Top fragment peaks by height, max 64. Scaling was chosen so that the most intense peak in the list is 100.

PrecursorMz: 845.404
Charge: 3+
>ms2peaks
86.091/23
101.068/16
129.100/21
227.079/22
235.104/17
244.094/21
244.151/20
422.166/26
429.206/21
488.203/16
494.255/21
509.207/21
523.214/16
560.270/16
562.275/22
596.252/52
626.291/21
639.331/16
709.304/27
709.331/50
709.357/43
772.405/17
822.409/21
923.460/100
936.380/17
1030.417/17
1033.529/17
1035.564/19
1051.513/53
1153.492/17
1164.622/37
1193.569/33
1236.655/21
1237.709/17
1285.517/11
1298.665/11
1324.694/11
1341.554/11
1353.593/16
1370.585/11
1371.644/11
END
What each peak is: y(4) (509.207) | y(5) (596.252) | y(6) (709.331) | y(7) (822.409) | y(8) (923.460) | y(9) (1051.513) | y(10) (1164.622) | b(13) (1370.585) | y(9)-H2O (1033.529) | b(13)-NH3 (1353.593)
Top candidate: LNLSGC[+57.0215]SGFSEFALQTLLSSC[+57.0215]SR - probable, 90%
Chemical formula: C107H172N30O37S2
Monoisotopic mass: 2533.1941 Da
Share of listed intensity explained: 39%
Backbone bonds with an ion: 7 of 22
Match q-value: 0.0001
Organism: Homo sapiens
Residues whose order the peaks leave open: L1-A13, S20-R23

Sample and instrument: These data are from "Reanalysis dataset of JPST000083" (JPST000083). The sample was sourced from Homo sapiens. Cleavage enzyme: trypsin. Which instrument? TripleTOF 5600.